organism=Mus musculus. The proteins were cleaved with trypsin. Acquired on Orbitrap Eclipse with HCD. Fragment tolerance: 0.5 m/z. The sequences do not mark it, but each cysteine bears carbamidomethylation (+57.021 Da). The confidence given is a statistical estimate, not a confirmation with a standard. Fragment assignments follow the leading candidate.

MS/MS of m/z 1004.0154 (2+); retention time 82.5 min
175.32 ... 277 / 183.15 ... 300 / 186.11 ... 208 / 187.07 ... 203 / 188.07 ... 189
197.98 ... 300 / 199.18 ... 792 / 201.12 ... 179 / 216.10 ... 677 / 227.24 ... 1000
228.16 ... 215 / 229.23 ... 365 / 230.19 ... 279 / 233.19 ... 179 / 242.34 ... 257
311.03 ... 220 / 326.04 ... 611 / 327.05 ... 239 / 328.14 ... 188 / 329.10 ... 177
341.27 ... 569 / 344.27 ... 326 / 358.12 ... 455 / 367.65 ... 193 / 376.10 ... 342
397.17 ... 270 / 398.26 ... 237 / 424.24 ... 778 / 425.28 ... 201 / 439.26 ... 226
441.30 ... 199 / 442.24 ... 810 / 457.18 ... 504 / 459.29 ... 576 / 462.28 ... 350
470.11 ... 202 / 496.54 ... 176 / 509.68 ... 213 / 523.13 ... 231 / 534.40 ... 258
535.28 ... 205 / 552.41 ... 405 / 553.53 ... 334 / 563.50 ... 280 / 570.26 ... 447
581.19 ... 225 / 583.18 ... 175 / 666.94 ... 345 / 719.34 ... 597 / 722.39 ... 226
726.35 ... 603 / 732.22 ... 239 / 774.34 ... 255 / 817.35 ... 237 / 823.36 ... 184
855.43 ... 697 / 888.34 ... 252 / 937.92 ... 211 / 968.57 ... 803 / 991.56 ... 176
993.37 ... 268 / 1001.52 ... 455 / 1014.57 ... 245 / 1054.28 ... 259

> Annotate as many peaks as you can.
b2	227.24
b4	442.24
y8	968.57
a2	199.18
b4-H2O	424.24
y7	855.43
y6	726.35
y12²⁺	719.34
b3	341.27
b5	570.26
b5-H2O	552.41
y4	462.28

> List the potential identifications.
LLNTQPMLQLEYTATDR
Conf.: high, 99%

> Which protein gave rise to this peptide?
Fatty acid synthase (Fasn, P19096), residues 1254 to 1270.

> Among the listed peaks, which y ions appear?
y4, y6, y7, y8 and y12.

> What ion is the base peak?
The signal at m/z 227.24 is annotated b2: the first 2 residues (LL), charge 1+.

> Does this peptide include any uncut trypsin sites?
No site was missed.